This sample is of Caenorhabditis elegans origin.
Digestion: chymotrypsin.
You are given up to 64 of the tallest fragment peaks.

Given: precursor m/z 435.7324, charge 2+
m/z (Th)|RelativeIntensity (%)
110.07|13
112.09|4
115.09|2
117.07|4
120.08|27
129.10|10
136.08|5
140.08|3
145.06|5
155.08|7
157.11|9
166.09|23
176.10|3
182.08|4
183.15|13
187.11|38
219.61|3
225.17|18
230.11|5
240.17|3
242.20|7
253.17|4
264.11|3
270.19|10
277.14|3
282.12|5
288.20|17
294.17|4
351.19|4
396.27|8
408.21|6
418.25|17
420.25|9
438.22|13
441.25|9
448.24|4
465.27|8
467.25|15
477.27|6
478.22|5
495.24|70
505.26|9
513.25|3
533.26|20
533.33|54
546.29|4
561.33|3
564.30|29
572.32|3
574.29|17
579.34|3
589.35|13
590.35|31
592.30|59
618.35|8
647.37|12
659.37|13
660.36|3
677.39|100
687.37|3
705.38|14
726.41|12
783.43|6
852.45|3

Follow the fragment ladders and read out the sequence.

For the precursor at m/z 435.7324 in charge state 2+, the neutral mass is 869.450 Da.

y series (read from the C-terminus; start 19.018, water plus a proton):
y1 166.09: +147.07 = F
y ion 589.35: +423.26 = a stretch of undetermined residues
y ion 726.41: +137.06 = H
y ion 783.43: +57.02 = G
Subtracting the last y ion from MH+: 87.03 = S

b series, read from the N-terminus, starting from a proton (1.007):
b2 145.06: +144.05 = possibly G + S (order not shown)
b3 282.12: +137.06 = H
b4 438.22: +156.10 = R
b5 495.24: +57.02 = G
b6 592.30: +97.06 = P
b7 705.38: +113.08 = L/I
From the last b ion up to MH+ less water: 147.07 = F

For the matched peptide, SGHRGPIF, the calculated mass is 869.451 Da. Telling L from I takes more than these masses.

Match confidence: confident, 99%
Fragment matches: 677.39 a7, 495.24 b5, 592.30 b6, 564.30 a6, 120.08 immonium F, 166.09 y1, 574.29 b6-H2O, 467.25 a5, 705.38 b7, 589.35 y5, 438.22 b4, 110.07 immonium H, 726.41 y6, 408.21 internal GHRG, 783.43 y7, 145.06 b2, 282.12 b3, 478.22 b5-NH3, 448.24 internal HRGP, 351.19 internal GHR, 112.09 immonium R-NH3, 117.07 a2, 264.11 b3-H2O, 687.37 b7-H2O, 219.61 b4++, 572.32 y5-NH3